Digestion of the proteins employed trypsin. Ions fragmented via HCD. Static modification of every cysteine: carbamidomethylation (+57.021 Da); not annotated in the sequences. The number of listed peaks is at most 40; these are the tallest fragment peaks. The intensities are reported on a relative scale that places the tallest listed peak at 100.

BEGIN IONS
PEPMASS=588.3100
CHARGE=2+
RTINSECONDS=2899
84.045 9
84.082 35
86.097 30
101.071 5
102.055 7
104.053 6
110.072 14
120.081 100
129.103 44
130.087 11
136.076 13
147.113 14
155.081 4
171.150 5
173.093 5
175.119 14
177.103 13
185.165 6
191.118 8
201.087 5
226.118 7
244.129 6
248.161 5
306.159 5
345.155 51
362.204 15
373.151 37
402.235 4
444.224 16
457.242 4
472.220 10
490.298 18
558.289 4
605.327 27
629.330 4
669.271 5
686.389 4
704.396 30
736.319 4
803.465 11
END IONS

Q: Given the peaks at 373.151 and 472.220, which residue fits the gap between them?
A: They sit 99.069 apart, and that matches valine (V) (residue mass 99.068).

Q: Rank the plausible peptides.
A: (-17.03)-QGGFVVDKNTK (0.99)

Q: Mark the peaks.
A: a1 (84.05), immonium K-NH3 (84.08), immonium Q (101.07), immonium F (120.08), y1-H2O (129.10), y1-NH3 (130.09), y1 (147.11), int DK (244.13), y2 (248.16), a4 (345.16), y3 (362.20), b4 (373.15), y7²⁺ (402.24), a5 (444.22), int VDKN (457.24), b5 (472.22), y4 (490.30), y5 (605.33), y6-H2O (686.39), y6 (704.40), y7 (803.47)

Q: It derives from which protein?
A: Calcium-activated chloride channel regulator 1 (CLCA1, A8K7I4), residues 539 to 549.